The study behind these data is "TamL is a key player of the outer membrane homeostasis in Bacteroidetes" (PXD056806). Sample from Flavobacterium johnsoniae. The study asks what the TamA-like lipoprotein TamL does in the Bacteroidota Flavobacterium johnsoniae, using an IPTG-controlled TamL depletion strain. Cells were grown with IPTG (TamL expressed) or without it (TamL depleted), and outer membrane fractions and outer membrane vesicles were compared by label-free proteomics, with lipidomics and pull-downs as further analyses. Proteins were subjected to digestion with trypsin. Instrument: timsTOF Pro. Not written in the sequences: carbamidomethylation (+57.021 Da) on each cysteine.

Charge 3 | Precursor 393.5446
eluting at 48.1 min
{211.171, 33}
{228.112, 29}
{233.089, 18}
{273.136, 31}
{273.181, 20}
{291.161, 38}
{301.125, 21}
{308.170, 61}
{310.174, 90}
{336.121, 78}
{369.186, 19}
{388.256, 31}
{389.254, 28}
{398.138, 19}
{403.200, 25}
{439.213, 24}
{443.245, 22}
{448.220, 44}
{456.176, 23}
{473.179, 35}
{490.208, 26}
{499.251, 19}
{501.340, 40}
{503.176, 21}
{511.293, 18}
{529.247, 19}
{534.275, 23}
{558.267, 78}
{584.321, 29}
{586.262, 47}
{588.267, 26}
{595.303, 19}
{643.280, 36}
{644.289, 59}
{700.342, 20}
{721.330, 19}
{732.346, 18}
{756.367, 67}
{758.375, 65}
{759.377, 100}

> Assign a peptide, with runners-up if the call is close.
LGLHYDGLYK [99%]

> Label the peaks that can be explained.
310.174: y2, 595.303: y5, 758.375: y6, 448.220: y7^2+, 584.321: b5, 756.367: b7, 439.213: y7-H2O^2+, 308.170: internal GLH, 336.121: internal YDG, 473.179: internal HYDG